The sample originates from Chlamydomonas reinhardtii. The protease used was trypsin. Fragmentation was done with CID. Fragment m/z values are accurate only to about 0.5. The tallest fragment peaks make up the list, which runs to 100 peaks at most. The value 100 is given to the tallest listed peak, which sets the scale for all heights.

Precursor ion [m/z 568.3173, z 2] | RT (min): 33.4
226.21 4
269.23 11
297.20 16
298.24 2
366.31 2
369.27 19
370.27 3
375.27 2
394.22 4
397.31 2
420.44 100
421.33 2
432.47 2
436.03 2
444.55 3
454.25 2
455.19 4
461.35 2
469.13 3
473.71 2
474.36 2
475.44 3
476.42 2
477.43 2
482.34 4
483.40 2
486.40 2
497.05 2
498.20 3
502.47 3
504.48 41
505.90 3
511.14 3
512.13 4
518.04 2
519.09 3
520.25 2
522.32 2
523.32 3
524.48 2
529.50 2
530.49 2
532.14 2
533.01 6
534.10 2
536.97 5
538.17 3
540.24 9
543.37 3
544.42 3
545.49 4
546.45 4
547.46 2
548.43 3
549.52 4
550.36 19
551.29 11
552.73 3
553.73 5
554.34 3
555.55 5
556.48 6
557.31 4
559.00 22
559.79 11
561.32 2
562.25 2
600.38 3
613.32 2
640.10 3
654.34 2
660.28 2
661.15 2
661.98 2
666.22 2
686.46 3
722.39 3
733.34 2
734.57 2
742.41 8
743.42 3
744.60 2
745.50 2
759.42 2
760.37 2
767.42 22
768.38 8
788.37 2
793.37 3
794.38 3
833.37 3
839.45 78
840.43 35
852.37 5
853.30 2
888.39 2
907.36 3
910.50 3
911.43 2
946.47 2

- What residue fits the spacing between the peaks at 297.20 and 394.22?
  Between the peaks lies a gap of 97.02, matching proline (P), for which the residue mass is 97.05.

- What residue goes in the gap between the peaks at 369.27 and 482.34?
  Taking the difference yields 113.07, in agreement with leucine or isoleucine (L/I), residue mass 113.08.

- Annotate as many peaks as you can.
  226.21 → b3
269.23 → a4
297.20 → b4
369.27 → y3
370.27 → y3 isotope
394.22 → b5
420.44 → y7^2
482.34 → y4
504.48 → y9^2
654.34 → b7
742.41 → y6
743.42 → y6 isotope
767.42 → b8
768.38 → b8 isotope
839.45 → y7
840.43 → y7 isotope
910.50 → y8
911.43 → y8 isotope

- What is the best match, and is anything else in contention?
  #1 AGPAPPYLPPR (98%)

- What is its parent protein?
  non-specific serine/threonine protein kinase (CHLRE_11g467568v5, A0A2K3D7A2), residues 386 to 396.

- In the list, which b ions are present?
  b3, b4, b5, b7 and b8.